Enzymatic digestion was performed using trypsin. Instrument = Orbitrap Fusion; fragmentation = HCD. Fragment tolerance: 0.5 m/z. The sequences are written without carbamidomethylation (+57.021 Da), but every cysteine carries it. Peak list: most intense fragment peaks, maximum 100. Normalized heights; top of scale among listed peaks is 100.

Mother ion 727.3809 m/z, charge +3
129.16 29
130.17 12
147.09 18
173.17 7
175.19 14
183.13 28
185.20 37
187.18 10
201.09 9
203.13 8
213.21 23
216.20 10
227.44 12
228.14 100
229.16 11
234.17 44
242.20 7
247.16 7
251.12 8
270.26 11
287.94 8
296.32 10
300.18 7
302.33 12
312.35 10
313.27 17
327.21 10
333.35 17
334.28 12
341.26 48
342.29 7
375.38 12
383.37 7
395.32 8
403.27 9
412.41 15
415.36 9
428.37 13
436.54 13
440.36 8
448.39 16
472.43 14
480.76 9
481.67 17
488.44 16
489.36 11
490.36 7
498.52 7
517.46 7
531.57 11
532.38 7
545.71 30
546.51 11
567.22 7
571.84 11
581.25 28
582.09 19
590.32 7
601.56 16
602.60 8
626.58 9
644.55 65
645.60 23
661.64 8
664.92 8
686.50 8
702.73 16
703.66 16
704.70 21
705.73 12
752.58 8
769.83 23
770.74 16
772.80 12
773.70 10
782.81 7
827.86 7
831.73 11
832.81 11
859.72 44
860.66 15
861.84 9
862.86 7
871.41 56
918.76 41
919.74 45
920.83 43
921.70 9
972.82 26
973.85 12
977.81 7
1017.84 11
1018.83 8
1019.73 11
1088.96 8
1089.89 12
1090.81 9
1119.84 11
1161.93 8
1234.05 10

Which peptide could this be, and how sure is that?
GAVLVSDMSSNFLSKPVDVSK
Chance of being right: 0.99

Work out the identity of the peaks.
[(147.09, "y1 +K"), (234.17, "y2 +S"), (333.35, "y3 +V"), (448.39, "y4 +D"), (644.55, "y6 +PV"), (859.72, "y8 +SK"), (972.82, "y9 +L"), (1119.84, "y10 +F"), (704.70, "y13^2 +SSN"), (827.86, "y15^2 +DM"), (871.41, "y16^2 +S"), (581.25, "y16^3"), (129.16, "b2 +GA"), (228.14, "b3 +V"), (341.26, "b4 +L"), (440.36, "b5 +V"), (531.57, "b11^2"), (216.20, "y2-H2O"), (1017.84, "b20^2 or y19-H2O^2"), (645.60, "y6+i"), (860.66, "y8+i"), (973.85, "y9+i")]

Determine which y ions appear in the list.
y1, y2, y3, y4, y6, y8, y9, y10, y13, y15 and y16.

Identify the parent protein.
Phosphoserine aminotransferase (A0A480X8D9), residues 193 to 213; number of other genes with the same peptide: 2.

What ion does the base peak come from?
m/z 228.14 = b3; the first 3 residues (GAV), charge 1+.